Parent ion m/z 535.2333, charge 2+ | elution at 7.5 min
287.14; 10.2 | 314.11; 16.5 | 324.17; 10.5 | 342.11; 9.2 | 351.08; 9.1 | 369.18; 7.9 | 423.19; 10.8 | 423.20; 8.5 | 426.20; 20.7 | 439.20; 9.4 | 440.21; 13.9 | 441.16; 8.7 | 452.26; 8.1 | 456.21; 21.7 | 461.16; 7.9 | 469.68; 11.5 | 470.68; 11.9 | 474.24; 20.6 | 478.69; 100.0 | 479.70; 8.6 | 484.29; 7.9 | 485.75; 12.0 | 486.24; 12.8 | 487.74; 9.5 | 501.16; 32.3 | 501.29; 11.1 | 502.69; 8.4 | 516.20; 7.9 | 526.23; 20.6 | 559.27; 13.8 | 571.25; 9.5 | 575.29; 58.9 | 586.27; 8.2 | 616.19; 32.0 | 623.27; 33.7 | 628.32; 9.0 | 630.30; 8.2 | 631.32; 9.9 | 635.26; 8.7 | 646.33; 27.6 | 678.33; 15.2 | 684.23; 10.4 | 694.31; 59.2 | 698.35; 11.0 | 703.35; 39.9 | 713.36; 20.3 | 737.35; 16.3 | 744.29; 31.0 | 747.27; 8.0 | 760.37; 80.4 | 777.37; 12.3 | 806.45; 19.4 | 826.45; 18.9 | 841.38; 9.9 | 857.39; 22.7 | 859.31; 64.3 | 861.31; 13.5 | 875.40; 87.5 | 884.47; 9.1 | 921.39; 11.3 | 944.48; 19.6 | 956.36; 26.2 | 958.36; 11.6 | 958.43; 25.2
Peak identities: [(694.31, "y6"), (623.27, "y5"), (526.23, "p-H2O^2+"), (777.37, "y7-CH4SO"), (423.19, "y3"), (841.38, "y7")]
Best hit: NNFAAEM[+15.9949]EK [0.90]
Monoisotopic mass: 1068.4546 Da
Backbone bonds with an ion: 4 of 8
Order not fixed by the main ion series: A5-E6, M7-K9

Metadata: Sample species: Homo sapiens. Conditions of this sample: material: cerebral cortex; clinical group: chronic traumatic encephalopathy; extract: sarkosyl-insoluble fraction. The enzyme used for digestion was trypsin. Instrument of acquisition: timsTOF Pro.